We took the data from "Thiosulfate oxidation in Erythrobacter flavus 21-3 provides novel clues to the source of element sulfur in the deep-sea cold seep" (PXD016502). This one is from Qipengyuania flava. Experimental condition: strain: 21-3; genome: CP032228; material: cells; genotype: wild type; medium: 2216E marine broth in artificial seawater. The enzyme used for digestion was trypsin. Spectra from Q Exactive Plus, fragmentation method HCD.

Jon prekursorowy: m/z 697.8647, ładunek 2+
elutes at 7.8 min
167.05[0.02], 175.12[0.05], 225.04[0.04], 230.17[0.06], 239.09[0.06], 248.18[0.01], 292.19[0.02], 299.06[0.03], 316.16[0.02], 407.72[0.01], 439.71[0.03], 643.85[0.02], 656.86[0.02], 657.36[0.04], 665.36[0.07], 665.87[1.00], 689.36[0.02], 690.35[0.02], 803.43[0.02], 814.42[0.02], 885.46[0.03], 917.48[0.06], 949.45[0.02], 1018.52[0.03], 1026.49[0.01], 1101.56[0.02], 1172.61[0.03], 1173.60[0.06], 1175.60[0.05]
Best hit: [TMT6plex]-M[Oxidation]TNSQAAISAR
Confidence in the match: fairly high
Modifications: a TMT 6/10/11-plex tag on the N-terminus and oxidation on M1
Calculated monoisotopic mass: 1393.7187 Da
Bonds covered: 5 of 10
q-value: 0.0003
Measured neutral mass: 1393.715 Da
Order not shown by the fragments: S4-A7, I8-A10
Matched peaks: y1 175.12; y8 803.43; y9 917.48; y10 1018.52; b7 949.45; y3-NH3 316.16; b6-CH4SO 814.42; b7-CH4SO 885.46; precursor-CH4SO^2+ 665.87; cleaved tag 230.17